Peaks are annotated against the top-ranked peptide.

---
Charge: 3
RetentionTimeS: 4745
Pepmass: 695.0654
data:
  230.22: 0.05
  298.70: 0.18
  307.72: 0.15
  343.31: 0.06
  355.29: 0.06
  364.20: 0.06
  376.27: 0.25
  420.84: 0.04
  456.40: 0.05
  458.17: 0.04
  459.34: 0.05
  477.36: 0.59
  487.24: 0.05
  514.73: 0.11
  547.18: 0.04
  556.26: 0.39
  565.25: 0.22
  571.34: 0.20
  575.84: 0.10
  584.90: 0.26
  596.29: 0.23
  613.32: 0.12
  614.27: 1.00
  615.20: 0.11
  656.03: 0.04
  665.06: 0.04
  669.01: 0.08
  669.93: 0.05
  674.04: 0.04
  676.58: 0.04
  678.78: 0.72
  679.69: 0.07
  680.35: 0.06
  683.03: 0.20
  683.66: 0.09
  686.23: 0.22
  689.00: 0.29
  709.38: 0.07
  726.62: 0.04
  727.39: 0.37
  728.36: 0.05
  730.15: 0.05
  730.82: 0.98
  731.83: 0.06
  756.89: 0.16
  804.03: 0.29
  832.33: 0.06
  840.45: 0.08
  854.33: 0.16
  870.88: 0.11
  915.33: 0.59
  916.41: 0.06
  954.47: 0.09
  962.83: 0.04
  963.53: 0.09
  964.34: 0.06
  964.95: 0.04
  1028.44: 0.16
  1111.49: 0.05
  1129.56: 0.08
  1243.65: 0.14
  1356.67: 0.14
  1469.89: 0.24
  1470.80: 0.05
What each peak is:
- 376.27: y1
- 477.36: y2
- 727.39: y4
- 364.20: y4^2
- 870.88: y12^2
- 343.31: b1
- 613.32: b3
- 514.73: b6^2
- 571.34: b7^2
- 1356.67: b9
- 678.78: b9^2
- 804.03: b11^2
- 854.33: b12^2
- 459.34: y2-H2O
- 709.38: y4-H2O
- 596.29: b3-NH3
- 689.00: p-H2O^3
- 728.36: y4 M+1
Peptide call: [TMT6plex]-LNRERENTNHITK[TMT6plex]
Match probability: 99%
Not ruled out: -
Formula: C82[13C]8H153N27[15N]2O27; Monoisotopic mass: 2082.1700 Da; Error: +2.1 ppm; Explained intensity: 36%; Protein match: Mis18-binding protein 1 (Mis18bp1, Q80WQ8)

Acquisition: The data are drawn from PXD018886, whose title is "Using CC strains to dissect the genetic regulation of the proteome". Organism of origin: Mus musculus. Conditions of this sample: material: liver; strain: Collaborative Cross inbred strains (mixed); mixed: 10 Collaborative Cross mice of both sexes plus pooled reference channel. The protease used was trypsin. Mass spectrometer: Orbitrap Fusion Lumos. Fragmentation method: CID. Expect fragment mass errors of up to 0.5 m/z.